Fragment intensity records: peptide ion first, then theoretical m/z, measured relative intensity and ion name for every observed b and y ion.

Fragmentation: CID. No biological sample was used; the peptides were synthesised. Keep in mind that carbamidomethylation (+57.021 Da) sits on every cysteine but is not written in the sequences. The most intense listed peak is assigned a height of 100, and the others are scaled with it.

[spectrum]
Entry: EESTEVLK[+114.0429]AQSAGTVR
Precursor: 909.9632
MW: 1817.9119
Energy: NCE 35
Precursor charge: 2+
m_z=274.187, intensity=2.0, label=y(2) | m_z=375.235, intensity=4.0, label=y(3) | m_z=432.257, intensity=19.0, label=y(4) | m_z=447.172, intensity=1.0, label=b(4) | m_z=503.294, intensity=16.0, label=y(5)
m_z=516.283, intensity=1.0, label=y(9)^2+ | m_z=572.825, intensity=4.0, label=y(10)^2+ | m_z=576.215, intensity=3.0, label=b(5) | m_z=590.326, intensity=49.0, label=y(6) | m_z=622.359, intensity=5.0, label=y(11)^2+
m_z=675.283, intensity=7.0, label=b(6) | m_z=686.881, intensity=3.0, label=y(12)^2+ | m_z=718.384, intensity=43.0, label=y(7) | m_z=737.405, intensity=6.0, label=y(13)^2+ | m_z=780.921, intensity=18.0, label=y(14)^2+
m_z=788.367, intensity=9.0, label=b(7) | m_z=789.421, intensity=100.0, label=y(8) | m_z=845.442, intensity=17.0, label=y(15)^2+ | m_z=1030.505, intensity=24.0, label=b(8) | m_z=1031.559, intensity=69.0, label=y(9)
m_z=1101.542, intensity=11.0, label=b(9) | m_z=1144.643, intensity=55.0, label=y(10) | m_z=1229.601, intensity=15.0, label=b(10) | m_z=1243.712, intensity=23.0, label=y(11) | m_z=1316.633, intensity=7.0, label=b(11)
m_z=1372.754, intensity=5.0, label=y(12) | m_z=1387.670, intensity=8.0, label=b(12) | m_z=1444.691, intensity=2.0, label=b(13) | m_z=1545.739, intensity=2.0, label=b(14) | m_z=1560.834, intensity=1.0, label=y(14)
m_z=1644.807, intensity=5.0, label=b(15)

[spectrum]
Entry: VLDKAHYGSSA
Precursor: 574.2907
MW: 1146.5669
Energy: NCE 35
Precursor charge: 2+
m_z=177.087, intensity=3.5, label=y(2) | m_z=213.160, intensity=28.1, label=b(2) | m_z=264.119, intensity=5.3, label=y(3) | m_z=321.140, intensity=5.3, label=y(4) | m_z=328.187, intensity=14.0, label=b(3)
m_z=410.701, intensity=5.3, label=y(8)^2+ | m_z=414.224, intensity=5.3, label=b(7)^2+ | m_z=442.735, intensity=5.3, label=b(8)^2+ | m_z=456.282, intensity=15.8, label=b(4) | m_z=468.215, intensity=59.7, label=y(9)^2+
m_z=484.204, intensity=71.9, label=y(5) | m_z=486.251, intensity=36.8, label=b(9)^2+ | m_z=524.757, intensity=77.2, label=y(10)^2+ | m_z=527.319, intensity=15.8, label=b(5) | m_z=529.767, intensity=36.8, label=b(10)^2+
m_z=621.263, intensity=31.6, label=y(6) | m_z=664.378, intensity=80.7, label=b(6) | m_z=692.300, intensity=29.8, label=y(7) | m_z=820.395, intensity=21.1, label=y(8) | m_z=827.441, intensity=45.6, label=b(7)
m_z=884.462, intensity=14.0, label=b(8) | m_z=935.422, intensity=100.0, label=y(9) | m_z=971.495, intensity=5.3, label=b(9) | m_z=1048.506, intensity=8.8, label=y(10)

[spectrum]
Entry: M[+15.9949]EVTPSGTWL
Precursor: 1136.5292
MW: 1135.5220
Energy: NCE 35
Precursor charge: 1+
m_z=376.154, intensity=1.0, label=b(3) | m_z=477.201, intensity=3.0, label=b(4) | m_z=660.335, intensity=100.0, label=y(6) | m_z=661.286, intensity=5.0, label=b(6) | m_z=718.308, intensity=4.0, label=b(7)
m_z=761.383, intensity=37.0, label=y(7) | m_z=819.355, intensity=19.0, label=b(8) | m_z=860.451, intensity=7.0, label=y(8) | m_z=1005.435, intensity=49.0, label=b(9)

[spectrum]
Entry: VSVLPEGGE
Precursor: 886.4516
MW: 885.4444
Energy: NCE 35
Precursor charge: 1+
m_z=391.146, intensity=1.0, label=y(4) | m_z=488.199, intensity=100.0, label=y(5) | m_z=601.283, intensity=17.0, label=y(6) | m_z=625.356, intensity=5.0, label=b(6) | m_z=682.377, intensity=6.0, label=b(7)
m_z=700.351, intensity=5.0, label=y(7) | m_z=739.398, intensity=7.0, label=b(8) | m_z=787.383, intensity=2.0, label=y(8)

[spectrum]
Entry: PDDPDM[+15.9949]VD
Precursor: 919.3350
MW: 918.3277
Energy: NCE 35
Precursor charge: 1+
m_z=328.114, intensity=4.0, label=b(3) | m_z=380.149, intensity=2.0, label=y(3) | m_z=425.167, intensity=1.0, label=b(4) | m_z=540.194, intensity=15.0, label=b(5) | m_z=592.228, intensity=33.0, label=y(5)
m_z=687.229, intensity=18.0, label=b(6) | m_z=707.255, intensity=14.0, label=y(6) | m_z=786.297, intensity=100.0, label=b(7)

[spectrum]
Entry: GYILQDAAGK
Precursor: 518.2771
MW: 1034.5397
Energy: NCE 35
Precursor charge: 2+
m_z=147.113, intensity=1.0, label=y(1) | m_z=204.134, intensity=13.0, label=y(2) | m_z=221.092, intensity=27.0, label=b(2) | m_z=231.121, intensity=2.0, label=y(5)^2+ | m_z=275.171, intensity=8.0, label=y(3)
m_z=334.176, intensity=53.0, label=b(3) | m_z=346.208, intensity=7.0, label=y(4) | m_z=351.693, intensity=1.0, label=y(7)^2+ | m_z=408.235, intensity=42.0, label=y(8)^2+ | m_z=447.260, intensity=45.0, label=b(4)
m_z=461.235, intensity=39.0, label=y(5) | m_z=489.766, intensity=34.0, label=y(9)^2+ | m_z=575.319, intensity=14.0, label=b(5) | m_z=589.294, intensity=61.0, label=y(6) | m_z=690.346, intensity=7.0, label=b(6)
m_z=702.378, intensity=100.0, label=y(7) | m_z=761.383, intensity=10.0, label=b(7) | m_z=815.462, intensity=45.0, label=y(8) | m_z=832.420, intensity=21.0, label=b(8) | m_z=889.441, intensity=9.0, label=b(9)

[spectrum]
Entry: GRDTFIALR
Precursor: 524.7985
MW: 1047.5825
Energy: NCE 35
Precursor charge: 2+
m_z=175.119, intensity=67.1, label=y(1) | m_z=214.130, intensity=23.7, label=b(2) | m_z=236.666, intensity=1.3, label=y(4)^2+ | m_z=288.203, intensity=13.2, label=y(2) | m_z=289.140, intensity=2.6, label=b(5)^2+
m_z=310.200, intensity=3.9, label=y(5)^2+ | m_z=329.157, intensity=51.3, label=b(3) | m_z=359.240, intensity=59.2, label=y(3) | m_z=381.201, intensity=5.3, label=b(7)^2+ | m_z=418.237, intensity=2.6, label=y(7)^2+
m_z=430.204, intensity=13.2, label=b(4) | m_z=437.743, intensity=5.3, label=b(8)^2+ | m_z=472.324, intensity=56.6, label=y(4) | m_z=496.288, intensity=65.8, label=y(8)^2+ | m_z=577.273, intensity=13.2, label=b(5)
m_z=619.393, intensity=48.7, label=y(5) | m_z=690.357, intensity=43.4, label=b(6) | m_z=720.440, intensity=94.7, label=y(6) | m_z=761.394, intensity=86.9, label=b(7) | m_z=835.467, intensity=98.7, label=y(7)
m_z=874.478, intensity=100.0, label=b(8)

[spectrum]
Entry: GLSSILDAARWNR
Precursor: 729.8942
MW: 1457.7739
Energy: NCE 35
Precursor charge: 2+
m_z=258.145, intensity=4.0, label=b(3) | m_z=289.162, intensity=5.0, label=y(2) | m_z=345.177, intensity=5.0, label=b(4) | m_z=387.212, intensity=100.0, label=y(6)^2+ | m_z=444.725, intensity=6.0, label=y(7)^2+
m_z=458.261, intensity=10.0, label=b(5) | m_z=475.241, intensity=18.0, label=y(3) | m_z=492.777, intensity=4.0, label=b(10)^2+ | m_z=501.267, intensity=11.0, label=y(8)^2+ | m_z=557.809, intensity=9.0, label=y(9)^2+
m_z=571.345, intensity=8.0, label=b(6) | m_z=585.817, intensity=5.0, label=b(11)^2+ | m_z=601.325, intensity=18.0, label=y(10)^2+ | m_z=631.342, intensity=8.0, label=y(4) | m_z=642.838, intensity=5.0, label=b(12)^2+
m_z=644.841, intensity=17.0, label=y(11)^2+ | m_z=686.372, intensity=15.0, label=b(7) | m_z=701.383, intensity=36.0, label=y(12)^2+ | m_z=702.379, intensity=41.0, label=y(5) | m_z=757.409, intensity=13.0, label=b(8)
m_z=773.417, intensity=54.0, label=y(6) | m_z=828.446, intensity=9.0, label=b(9) | m_z=888.443, intensity=9.0, label=y(7) | m_z=984.547, intensity=43.0, label=b(10) | m_z=1001.528, intensity=5.0, label=y(8)
m_z=1114.612, intensity=6.0, label=y(9) | m_z=1170.627, intensity=5.0, label=b(11) | m_z=1284.670, intensity=17.0, label=b(12) | m_z=1288.676, intensity=1.0, label=y(11)

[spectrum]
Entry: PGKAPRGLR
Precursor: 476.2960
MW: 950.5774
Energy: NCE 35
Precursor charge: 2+
m_z=155.081, intensity=18.2, label=b(2) | m_z=175.119, intensity=63.6, label=y(1) | m_z=283.176, intensity=56.8, label=b(3) | m_z=288.203, intensity=20.5, label=y(2) | m_z=299.693, intensity=31.8, label=y(5)^2+
m_z=335.211, intensity=13.6, label=y(6)^2+ | m_z=345.224, intensity=50.0, label=y(3) | m_z=354.214, intensity=93.2, label=b(4) | m_z=389.240, intensity=11.4, label=b(8)^2+ | m_z=399.259, intensity=100.0, label=y(7)^2+
m_z=427.770, intensity=47.7, label=y(8)^2+ | m_z=598.378, intensity=68.2, label=y(5) | m_z=607.367, intensity=40.9, label=b(6) | m_z=664.389, intensity=11.4, label=b(7) | m_z=669.415, intensity=25.0, label=y(6)
m_z=777.473, intensity=70.5, label=b(8) | m_z=854.532, intensity=4.5, label=y(8)

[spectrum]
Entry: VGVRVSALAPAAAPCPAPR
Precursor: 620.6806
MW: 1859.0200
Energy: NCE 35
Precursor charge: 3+
m_z=272.172, intensity=3.0, label=y(2) | m_z=349.176, intensity=18.0, label=y(6)^2+ | m_z=384.695, intensity=4.0, label=y(7)^2+ | m_z=427.266, intensity=4.0, label=b(9)^2+ | m_z=440.262, intensity=7.0, label=y(4)
m_z=475.793, intensity=2.0, label=b(10)^2+ | m_z=504.258, intensity=43.0, label=y(10)^2+ | m_z=511.335, intensity=8.0, label=b(5) | m_z=539.777, intensity=6.0, label=y(11)^2+ | m_z=546.830, intensity=38.0, label=b(12)^2+
m_z=582.348, intensity=100.0, label=b(13)^2+ | m_z=596.319, intensity=2.0, label=y(12)^2+ | m_z=598.367, intensity=2.0, label=b(6) | m_z=600.292, intensity=3.0, label=y(5) | m_z=669.404, intensity=1.0, label=b(7)
m_z=697.345, intensity=58.0, label=y(6) | m_z=710.890, intensity=5.0, label=b(15)^2+ | m_z=768.382, intensity=12.0, label=y(7) | m_z=782.488, intensity=3.0, label=b(8) | m_z=794.935, intensity=3.0, label=b(17)^2+
m_z=839.419, intensity=8.0, label=y(8) | m_z=853.525, intensity=21.0, label=b(9) | m_z=1007.509, intensity=4.0, label=y(10) | m_z=1092.652, intensity=2.0, label=b(12) | m_z=1163.690, intensity=5.0, label=b(13)

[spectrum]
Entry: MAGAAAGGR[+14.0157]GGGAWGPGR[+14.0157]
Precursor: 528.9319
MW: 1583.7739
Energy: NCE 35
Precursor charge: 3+
m_z=200.619, intensity=2.0, label=y(4)^2+ | m_z=203.085, intensity=9.0, label=b(2) | m_z=260.106, intensity=7.0, label=b(3) | m_z=293.658, intensity=5.0, label=y(5)^2+ | m_z=331.143, intensity=11.0, label=b(4)
m_z=343.209, intensity=6.0, label=y(3) | m_z=379.192, intensity=2.0, label=b(9)^2+ | m_z=400.230, intensity=23.0, label=y(4) | m_z=402.181, intensity=17.0, label=b(5) | m_z=414.709, intensity=2.0, label=y(9)^2+
m_z=436.214, intensity=2.0, label=b(11)^2+ | m_z=464.725, intensity=5.0, label=b(12)^2+ | m_z=473.218, intensity=19.0, label=b(6) | m_z=499.768, intensity=2.0, label=y(10)^2+ | m_z=500.243, intensity=29.0, label=b(13)^2+
m_z=556.789, intensity=80.0, label=y(12)^2+ | m_z=586.310, intensity=17.0, label=y(5) | m_z=587.261, intensity=5.0, label=b(8) | m_z=592.308, intensity=96.0, label=y(13)^2+ | m_z=593.283, intensity=34.0, label=b(14)^2+
m_z=621.793, intensity=7.0, label=b(15)^2+ | m_z=627.826, intensity=100.0, label=y(14)^2+ | m_z=657.347, intensity=3.0, label=y(6) | m_z=663.345, intensity=12.0, label=y(15)^2+ | m_z=691.855, intensity=95.0, label=y(16)^2+
m_z=698.831, intensity=1.0, label=b(17)^2+ | m_z=714.368, intensity=2.0, label=y(7) | m_z=727.374, intensity=37.0, label=y(17)^2+ | m_z=828.411, intensity=3.0, label=y(9) | m_z=999.479, intensity=5.0, label=b(13)